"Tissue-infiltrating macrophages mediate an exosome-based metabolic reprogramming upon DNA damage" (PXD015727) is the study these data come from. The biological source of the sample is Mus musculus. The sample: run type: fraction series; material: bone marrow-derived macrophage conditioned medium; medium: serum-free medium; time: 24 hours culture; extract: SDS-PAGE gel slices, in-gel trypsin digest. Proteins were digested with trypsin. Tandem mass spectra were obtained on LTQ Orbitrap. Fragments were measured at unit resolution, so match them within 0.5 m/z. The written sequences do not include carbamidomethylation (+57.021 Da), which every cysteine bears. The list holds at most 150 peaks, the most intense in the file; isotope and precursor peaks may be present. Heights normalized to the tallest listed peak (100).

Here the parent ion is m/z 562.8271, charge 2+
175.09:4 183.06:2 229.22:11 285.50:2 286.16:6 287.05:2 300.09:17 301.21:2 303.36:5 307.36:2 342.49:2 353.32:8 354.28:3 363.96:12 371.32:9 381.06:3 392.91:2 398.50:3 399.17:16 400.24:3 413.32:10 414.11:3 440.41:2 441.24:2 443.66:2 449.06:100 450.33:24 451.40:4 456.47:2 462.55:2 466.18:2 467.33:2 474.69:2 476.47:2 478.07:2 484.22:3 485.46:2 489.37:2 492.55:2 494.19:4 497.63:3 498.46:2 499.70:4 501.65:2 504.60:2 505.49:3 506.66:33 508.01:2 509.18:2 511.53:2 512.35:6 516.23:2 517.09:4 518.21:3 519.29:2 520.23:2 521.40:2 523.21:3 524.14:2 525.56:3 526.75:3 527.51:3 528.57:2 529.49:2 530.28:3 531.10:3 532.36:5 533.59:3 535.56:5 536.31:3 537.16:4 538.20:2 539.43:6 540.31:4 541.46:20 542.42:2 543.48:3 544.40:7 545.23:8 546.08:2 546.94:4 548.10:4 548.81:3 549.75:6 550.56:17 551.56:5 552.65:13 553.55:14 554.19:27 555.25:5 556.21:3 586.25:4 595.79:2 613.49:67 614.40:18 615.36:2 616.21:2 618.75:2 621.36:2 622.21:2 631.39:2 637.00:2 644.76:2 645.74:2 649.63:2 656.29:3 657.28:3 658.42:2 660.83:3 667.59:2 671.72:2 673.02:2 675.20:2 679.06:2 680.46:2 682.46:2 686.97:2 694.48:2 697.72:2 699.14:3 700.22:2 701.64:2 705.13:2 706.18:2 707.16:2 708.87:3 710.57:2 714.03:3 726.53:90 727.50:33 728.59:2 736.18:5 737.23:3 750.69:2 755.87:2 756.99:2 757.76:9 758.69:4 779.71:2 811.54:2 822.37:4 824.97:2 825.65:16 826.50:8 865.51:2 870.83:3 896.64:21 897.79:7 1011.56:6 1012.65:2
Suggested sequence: IDAVLYFKR
Reliability: 0.99
Chemical formula: C54H85N13O13
Calculated mass: 1123.6390 Da
Error: +0.6 ppm
Intensity explained: 56%
Bond coverage: 7 of 8
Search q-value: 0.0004
Source protein: Macrophage metalloelastase (Mmp12, P34960)
Taxon: Mus musculus
Residues the ladder does not order: K8-R9
Annotation: 449.06 y7++ | 726.53 y5+ | 613.49 y4+ | 727.50 y5+ isotope | 506.66 y8++ | 554.19 p-H2O++ | 450.33 y3+ | 896.64 y7+ | 614.40 y4+ isotope | 825.65 y6+ | 399.17 b4+ | 363.96 y5++ | 229.22 b2+ | 413.32 y6++ | 371.32 a4+ | 826.50 y6+ isotope | 897.79 y7+ isotope | 512.35 b5+ | 1011.56 y8+ | 303.36 y2+ | 451.40 y3+ isotope | 400.24 b4+ isotope | 1012.65 y8+ isotope